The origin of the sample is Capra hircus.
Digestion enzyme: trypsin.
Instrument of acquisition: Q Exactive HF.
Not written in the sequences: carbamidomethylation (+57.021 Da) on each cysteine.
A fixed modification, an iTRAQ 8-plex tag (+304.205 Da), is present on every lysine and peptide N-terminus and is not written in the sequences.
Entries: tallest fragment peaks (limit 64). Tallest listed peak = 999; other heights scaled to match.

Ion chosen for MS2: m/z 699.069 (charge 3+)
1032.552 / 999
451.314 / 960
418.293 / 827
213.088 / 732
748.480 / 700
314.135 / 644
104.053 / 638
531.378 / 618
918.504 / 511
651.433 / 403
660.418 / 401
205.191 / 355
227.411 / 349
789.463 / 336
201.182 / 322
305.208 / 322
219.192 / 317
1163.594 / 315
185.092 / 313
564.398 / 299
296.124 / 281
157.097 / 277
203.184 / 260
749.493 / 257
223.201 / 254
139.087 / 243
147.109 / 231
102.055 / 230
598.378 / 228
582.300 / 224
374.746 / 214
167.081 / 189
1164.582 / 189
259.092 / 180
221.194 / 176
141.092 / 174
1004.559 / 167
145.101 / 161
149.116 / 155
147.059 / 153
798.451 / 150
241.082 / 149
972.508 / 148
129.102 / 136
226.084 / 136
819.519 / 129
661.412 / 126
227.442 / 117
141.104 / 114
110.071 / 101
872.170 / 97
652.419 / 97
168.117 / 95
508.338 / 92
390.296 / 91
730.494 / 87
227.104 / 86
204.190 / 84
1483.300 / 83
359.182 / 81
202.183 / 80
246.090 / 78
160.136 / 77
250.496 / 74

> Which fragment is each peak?
* 451.314 = y1
* 564.398 = y2
* 651.433 = y3
* 748.480 = y4
* 374.746 = y4^2
* 819.519 = y5
* 418.293 = b1
* 531.378 = b2
* 660.418 = b3
* 789.463 = b4
* 918.504 = b5
* 1032.552 = b6
* 1163.594 = b7
* 390.296 = a1
* 157.097 = internal PS-CO
* 167.081 = internal PS-H2O
* 185.092 = internal PS
* 241.082 = internal EE-H2O
* 246.090 = internal NM
* 259.092 = internal EE
* 102.055 = immonium E
* 104.053 = immonium M
* 305.208 = intact tag

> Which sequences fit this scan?
1. LIEEENMLAPSLK	99%

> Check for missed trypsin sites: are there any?
No site was missed.

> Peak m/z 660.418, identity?
Assignment for m/z 660.418: b3, i.e. the first 3 residues (LIE), charge 1+.

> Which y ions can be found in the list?
y1, y2, y3, y4 and y5.